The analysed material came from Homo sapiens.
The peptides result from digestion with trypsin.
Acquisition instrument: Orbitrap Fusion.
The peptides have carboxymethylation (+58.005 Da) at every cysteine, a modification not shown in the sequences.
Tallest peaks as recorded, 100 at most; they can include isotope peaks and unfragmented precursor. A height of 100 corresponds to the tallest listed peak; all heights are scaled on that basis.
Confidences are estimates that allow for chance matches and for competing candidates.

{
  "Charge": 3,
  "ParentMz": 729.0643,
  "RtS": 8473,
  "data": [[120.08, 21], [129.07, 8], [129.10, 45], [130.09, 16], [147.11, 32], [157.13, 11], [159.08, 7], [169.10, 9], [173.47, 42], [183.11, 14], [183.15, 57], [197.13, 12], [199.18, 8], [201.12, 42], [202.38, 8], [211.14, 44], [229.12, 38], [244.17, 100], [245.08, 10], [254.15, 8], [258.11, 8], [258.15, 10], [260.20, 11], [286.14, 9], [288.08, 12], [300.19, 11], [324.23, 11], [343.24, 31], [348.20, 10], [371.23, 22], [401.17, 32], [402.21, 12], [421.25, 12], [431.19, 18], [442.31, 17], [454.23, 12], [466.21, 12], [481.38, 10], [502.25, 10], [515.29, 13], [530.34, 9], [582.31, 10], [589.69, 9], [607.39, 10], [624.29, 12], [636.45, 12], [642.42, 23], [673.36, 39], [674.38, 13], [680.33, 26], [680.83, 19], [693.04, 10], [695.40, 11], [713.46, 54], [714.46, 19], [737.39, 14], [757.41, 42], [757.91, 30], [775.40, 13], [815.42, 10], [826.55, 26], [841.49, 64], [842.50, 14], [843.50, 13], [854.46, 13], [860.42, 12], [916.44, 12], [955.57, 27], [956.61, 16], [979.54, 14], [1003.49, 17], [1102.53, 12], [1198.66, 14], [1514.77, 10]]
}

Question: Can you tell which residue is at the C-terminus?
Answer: Lysine, symbol K.

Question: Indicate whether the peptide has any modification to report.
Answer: Yes, it bears oxidation on M7.

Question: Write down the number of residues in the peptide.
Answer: 20 residues long.

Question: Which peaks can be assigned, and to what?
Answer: 147.11 [y1 +K]; 244.17 [y2 +P]; 343.24 [y3 +V]; 442.31 [y4 +V]; 642.42 [y6 +TV]; 713.46 [y7 +A]; 826.55 [y8 +I]; 955.57 [y9 +E]; 229.12 [b2 +LD]; 286.14 [b3 +G]; 401.17 [b4 +D]; 1003.49 [b9]; 502.25 [b9++]; 1102.53 [b10 +V]; 680.33 [b12++ +QE]; 129.10 [y1-H2O]; 130.09 [y1-NH3]; 201.12 [a2]; 258.15 [a3]; 300.19 [TVV internal]; 371.23 [ATVV internal]; 680.83 [b12++ iso1]; 714.46 [y7 iso1]

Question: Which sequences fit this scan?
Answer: LDGDVLM(ox)KDVQEIATVVVPK
ID confidence: almost certain

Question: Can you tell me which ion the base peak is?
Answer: m/z: 244.17 | Ion: y2 | Description: the last 2 residues (PK), charge 1+

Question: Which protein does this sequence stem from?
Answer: Protein LLP homolog (LLPH, Q9BRT6), residues 35 to 54.

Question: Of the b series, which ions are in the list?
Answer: b2, b3, b4, b9, b10 and b12.

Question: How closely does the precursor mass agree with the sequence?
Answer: The theoretical value, m/z 729.0643, yields a relative error of 0.0 ppm.